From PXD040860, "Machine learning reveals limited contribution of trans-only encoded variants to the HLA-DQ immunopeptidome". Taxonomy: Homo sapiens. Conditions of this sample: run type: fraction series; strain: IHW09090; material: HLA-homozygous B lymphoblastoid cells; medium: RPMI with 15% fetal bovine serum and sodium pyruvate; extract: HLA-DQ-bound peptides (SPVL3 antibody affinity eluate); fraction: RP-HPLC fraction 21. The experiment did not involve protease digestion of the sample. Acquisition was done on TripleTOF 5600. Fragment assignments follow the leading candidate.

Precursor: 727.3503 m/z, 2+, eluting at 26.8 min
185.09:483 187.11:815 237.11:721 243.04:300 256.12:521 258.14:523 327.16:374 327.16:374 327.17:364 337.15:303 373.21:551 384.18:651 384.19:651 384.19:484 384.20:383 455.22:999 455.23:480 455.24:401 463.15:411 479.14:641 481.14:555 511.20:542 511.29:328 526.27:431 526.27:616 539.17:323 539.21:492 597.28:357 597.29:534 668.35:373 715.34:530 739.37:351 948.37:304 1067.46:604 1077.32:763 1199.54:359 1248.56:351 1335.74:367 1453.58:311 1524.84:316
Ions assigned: 187.11 is y2 +PA, 258.14 is y3 +A, 185.09 is b2 +[Acetyl]-AA, 256.12 is b3 +A, 327.17 is b4 +A, 384.19 is b5 +G, 455.22 is b6 +A, 526.27 is b7 +A, 597.29 is b8 +A, 739.37 is b10 +AA
Assignment: [Acetyl]-AAAAGAAAAAAAEGEAPA (confidence 99%)
Chemical formula: C60H96N18O24 | Mass error: +1.1 ppm | Protein match: Histone-lysine N-methyltransferase EHMT2 (EHMT2, Q96KQ7) | Species: Homo sapiens | Neutral mass: 1452.686 Da | Residues the ladder does not order: A1-A2, A11-E15, P17-A18